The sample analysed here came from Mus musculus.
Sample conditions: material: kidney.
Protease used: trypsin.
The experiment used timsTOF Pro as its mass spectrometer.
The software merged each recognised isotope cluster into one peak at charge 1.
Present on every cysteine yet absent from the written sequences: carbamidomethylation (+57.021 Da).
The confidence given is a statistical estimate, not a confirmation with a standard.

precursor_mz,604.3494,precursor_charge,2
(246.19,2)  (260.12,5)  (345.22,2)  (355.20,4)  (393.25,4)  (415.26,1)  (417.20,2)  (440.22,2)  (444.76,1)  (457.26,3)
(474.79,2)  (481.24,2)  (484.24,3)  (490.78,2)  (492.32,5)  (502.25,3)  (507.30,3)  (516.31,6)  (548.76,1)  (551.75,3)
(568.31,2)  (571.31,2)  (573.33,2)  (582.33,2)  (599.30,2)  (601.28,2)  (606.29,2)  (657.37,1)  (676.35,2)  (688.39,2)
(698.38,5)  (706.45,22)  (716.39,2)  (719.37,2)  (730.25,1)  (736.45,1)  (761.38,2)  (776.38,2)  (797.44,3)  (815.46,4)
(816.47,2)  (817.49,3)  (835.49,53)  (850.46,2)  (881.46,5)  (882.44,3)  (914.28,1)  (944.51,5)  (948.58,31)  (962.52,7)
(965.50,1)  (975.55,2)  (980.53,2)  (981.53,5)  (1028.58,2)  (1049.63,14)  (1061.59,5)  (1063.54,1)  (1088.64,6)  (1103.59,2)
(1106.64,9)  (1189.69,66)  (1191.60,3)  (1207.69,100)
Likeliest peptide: TGTIEK[hydroxyisobutyryl]VFVK (confidence 90%)
Precursor error: -1.4 ppm; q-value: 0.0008; Protein match: Methylcrotonoyl-CoA carboxylase subunit alpha, mitochondrial (Mccc1, Q99MR8); Residues: 650-659; Organism: Mus musculus; Observed mass: 1206.684 Da; Residues the ladder does not order: none
Ions assigned:
246.19  y2+
260.12  b3+
345.22  y5-NH3++
355.20  b4-H2O+
393.25  y3+
474.79  y7++
484.24  b5-H2O+
492.32  y4+
502.25  b5+
516.31  y8-H2O++
688.39  a6+
698.38  b6-H2O+
706.45  y5+
716.39  b6+
797.44  b7-H2O+
815.46  b7+
817.49  y6-H2O+
835.49  y6+
944.51  b8-H2O+
948.58  y7+
962.52  b8+
1049.63  y8+
1061.59  b9+
1088.64  y9-H2O+
1106.64  y9+
1207.69  precursor+